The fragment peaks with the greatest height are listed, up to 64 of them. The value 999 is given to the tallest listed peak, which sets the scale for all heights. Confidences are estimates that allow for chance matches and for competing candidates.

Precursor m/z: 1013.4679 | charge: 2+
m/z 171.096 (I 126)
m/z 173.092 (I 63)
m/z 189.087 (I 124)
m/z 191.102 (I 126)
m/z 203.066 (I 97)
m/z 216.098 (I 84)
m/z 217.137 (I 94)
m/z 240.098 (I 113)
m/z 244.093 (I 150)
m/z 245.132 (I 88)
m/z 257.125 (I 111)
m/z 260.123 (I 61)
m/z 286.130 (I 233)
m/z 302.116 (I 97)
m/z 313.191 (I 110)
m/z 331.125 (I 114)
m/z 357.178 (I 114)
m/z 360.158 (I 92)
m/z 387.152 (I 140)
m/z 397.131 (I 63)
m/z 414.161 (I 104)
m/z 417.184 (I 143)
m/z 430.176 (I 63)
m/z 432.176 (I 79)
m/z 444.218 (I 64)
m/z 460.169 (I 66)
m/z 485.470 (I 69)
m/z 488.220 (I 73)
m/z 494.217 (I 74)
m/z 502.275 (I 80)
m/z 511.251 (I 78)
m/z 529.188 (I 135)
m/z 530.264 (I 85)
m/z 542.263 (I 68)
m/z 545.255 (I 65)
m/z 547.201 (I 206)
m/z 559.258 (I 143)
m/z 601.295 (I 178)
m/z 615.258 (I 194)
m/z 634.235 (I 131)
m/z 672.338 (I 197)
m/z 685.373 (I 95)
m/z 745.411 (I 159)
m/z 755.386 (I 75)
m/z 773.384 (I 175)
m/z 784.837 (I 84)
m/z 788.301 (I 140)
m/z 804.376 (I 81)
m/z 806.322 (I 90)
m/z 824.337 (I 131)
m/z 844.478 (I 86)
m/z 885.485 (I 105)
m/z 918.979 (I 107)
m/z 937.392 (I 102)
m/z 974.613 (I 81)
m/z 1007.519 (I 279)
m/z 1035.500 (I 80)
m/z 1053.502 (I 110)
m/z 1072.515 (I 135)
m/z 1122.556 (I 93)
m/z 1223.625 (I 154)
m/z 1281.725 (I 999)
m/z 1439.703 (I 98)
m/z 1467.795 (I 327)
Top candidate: MLDGLAATNTTISDQTDSTA (0.99)
Mods: none
Formula: C81H136N22O36S
Monoisotopic mass: 2024.9208 Da
Explained intensity: 28%
Backbone bonds with an ion: 11 of 19
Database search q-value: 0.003
Organism: Arabidopsis thaliana
Order not shown by the fragments: M1-L2, N9-T11, S13-Q15, T16-S18, T19-A20
Peak assignments: y2-H2O = 173.092, y2 = 191.102, a2 = 217.137, b2 = 245.132, y3-H2O = 260.123, SDQ internal = 331.125, DGLA internal = 357.178, b3 = 360.158, b4 = 417.184, SDQT internal = 432.176, DQTD internal = 460.169, y5 = 494.217, b5 = 530.264, b6 = 601.295, b7 = 672.338, b8-H2O = 755.386, b8 = 773.384, y8-H2O = 806.322, y8 = 824.337, y9 = 937.392, b11-NH3 = 1072.515

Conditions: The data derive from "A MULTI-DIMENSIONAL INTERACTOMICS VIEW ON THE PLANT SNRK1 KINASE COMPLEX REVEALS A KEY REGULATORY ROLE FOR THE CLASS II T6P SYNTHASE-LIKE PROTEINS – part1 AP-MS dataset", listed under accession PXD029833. Organism: Arabidopsis thaliana. The protein sample was treated with trypsin for digestion.